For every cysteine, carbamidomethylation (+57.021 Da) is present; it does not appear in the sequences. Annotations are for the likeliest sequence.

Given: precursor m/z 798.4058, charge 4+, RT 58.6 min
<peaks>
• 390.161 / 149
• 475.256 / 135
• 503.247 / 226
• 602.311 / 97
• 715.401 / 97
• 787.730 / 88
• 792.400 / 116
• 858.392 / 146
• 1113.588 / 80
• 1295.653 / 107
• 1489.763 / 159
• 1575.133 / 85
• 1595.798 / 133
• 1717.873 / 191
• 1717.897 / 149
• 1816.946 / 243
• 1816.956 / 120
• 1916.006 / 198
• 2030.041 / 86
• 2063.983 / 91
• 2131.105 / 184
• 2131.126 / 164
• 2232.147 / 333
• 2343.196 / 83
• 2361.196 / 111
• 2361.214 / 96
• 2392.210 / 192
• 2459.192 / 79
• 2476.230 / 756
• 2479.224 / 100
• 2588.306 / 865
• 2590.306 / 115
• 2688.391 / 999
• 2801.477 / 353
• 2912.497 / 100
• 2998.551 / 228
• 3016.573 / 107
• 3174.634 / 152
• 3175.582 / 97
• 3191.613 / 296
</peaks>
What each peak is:
2688.39 y23
2476.23 y21
2801.48 y24
2232.15 y19
1816.95 y15
2998.55 y26-H2O
503.25 b5
1916.01 y16
1717.87 y14
2131.11 y18
1489.76 y12
390.16 b4
858.39 y7
475.26 internal VEVF
2361.20 y20
3016.57 y26
2912.50 y25-NH3
602.31 b6
715.40 b7
787.73 y20^3
2030.04 y17
2343.20 y20-H2O
2459.19 y21-NH3
Sequence: SSSQIVLN(+0.98)ETTNVVEVFIDKKPMPCPTR, 65%; else SSSQIVLNETTNVVEVFIDKKPMPCPTR at M+1, 15%; else SSSQIVLNETTN(+0.98)VVEVFIDKKPMPCPTR, 15%

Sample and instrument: Sample source (organism): Chryseobacterium nematophagum. The sample: material: culture supernatant (secreted proteins); genotype: wild type; time: overnight culture; extract: TCA precipitation. Enzymatic digestion was performed using trypsin. MS used: timsTOF HT.